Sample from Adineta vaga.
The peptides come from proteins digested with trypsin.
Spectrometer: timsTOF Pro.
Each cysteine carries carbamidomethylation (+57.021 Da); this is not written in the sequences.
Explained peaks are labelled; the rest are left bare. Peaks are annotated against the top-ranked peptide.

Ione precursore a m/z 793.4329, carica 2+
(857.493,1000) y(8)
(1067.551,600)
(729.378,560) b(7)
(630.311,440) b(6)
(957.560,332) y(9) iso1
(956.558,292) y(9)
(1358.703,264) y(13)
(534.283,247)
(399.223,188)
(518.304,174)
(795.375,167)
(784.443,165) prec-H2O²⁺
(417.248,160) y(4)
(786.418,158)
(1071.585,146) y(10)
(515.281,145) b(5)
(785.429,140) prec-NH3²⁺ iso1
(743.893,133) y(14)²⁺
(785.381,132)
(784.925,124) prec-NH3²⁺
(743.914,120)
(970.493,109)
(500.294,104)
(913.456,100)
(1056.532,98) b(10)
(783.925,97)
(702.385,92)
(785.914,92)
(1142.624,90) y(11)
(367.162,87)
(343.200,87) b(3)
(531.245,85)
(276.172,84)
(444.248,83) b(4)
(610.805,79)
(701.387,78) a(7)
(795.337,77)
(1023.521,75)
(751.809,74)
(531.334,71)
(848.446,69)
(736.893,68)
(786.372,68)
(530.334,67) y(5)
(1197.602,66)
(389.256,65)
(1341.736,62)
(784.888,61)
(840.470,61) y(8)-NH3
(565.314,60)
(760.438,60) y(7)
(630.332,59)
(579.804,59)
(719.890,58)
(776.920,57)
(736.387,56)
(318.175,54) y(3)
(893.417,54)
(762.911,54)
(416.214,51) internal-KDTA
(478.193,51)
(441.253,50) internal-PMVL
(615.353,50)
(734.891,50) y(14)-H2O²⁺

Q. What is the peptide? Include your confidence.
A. {"VKDTADVPMVLVGNK": "99%"}

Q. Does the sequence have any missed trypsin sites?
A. No cut occurred after K2, so the count is 1.

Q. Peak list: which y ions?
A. y3, y4, y5, y7, y8, y9, y10, y11, y13 and y14.

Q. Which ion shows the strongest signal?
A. It is y(8) at m/z 857.493: the last 8 residues (PMVLVGNK), charge 1+.